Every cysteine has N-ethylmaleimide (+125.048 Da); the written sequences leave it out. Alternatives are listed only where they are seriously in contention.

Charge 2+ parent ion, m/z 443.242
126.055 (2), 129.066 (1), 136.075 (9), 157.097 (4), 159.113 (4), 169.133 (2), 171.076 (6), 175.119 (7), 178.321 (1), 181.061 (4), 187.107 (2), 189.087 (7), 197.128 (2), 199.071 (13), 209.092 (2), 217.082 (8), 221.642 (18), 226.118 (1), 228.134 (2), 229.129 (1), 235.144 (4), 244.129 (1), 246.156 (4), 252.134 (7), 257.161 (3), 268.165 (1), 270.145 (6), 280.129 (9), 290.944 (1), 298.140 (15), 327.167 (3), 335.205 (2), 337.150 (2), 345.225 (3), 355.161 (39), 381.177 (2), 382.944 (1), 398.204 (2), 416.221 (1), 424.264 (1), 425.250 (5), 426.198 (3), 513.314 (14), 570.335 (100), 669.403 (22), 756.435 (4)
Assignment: ESVGAPVAR (very high)
Modified residues: none; Explained intensity: 82%; Cleavages seen: 8 of 8; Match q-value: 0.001; Precursor neutral mass: 884.469 Da; Order not fixed by the main ion series: none
Peaks accounted for: 129.066 internal GA | 157.097 internal VG | 159.113 internal SV-CO | 169.133 internal PV-CO | 175.119 y1 | 187.107 internal SV | 189.087 a2 | 197.128 internal PV | 199.071 b2-H2O | 217.082 b2 | 221.642 y4(2+) | 226.118 internal GAP | 228.134 internal VGA | 229.129 y2-NH3 | 244.129 internal SVG | 246.156 y2 | 257.161 y5(2+) | 268.165 internal APV | 298.140 b3-H2O | 335.205 y7(2+) | 345.225 y3 | 355.161 b4-H2O | 424.264 y4-H2O | 425.250 y4-NH3 | 426.198 b5-H2O | 513.314 y5 | 570.335 y6 | 669.403 y7 | 756.435 y8

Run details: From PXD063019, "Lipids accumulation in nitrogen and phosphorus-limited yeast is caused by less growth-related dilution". Species listed for the study: Yarrowia lipolytica and Rhodotorula toruloides. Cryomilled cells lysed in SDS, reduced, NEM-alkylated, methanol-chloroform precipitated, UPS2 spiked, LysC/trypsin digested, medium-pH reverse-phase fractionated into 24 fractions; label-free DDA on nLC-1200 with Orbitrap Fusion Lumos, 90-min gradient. Proteins were subjected to digestion with trypsin. The fragmentation method was HCD.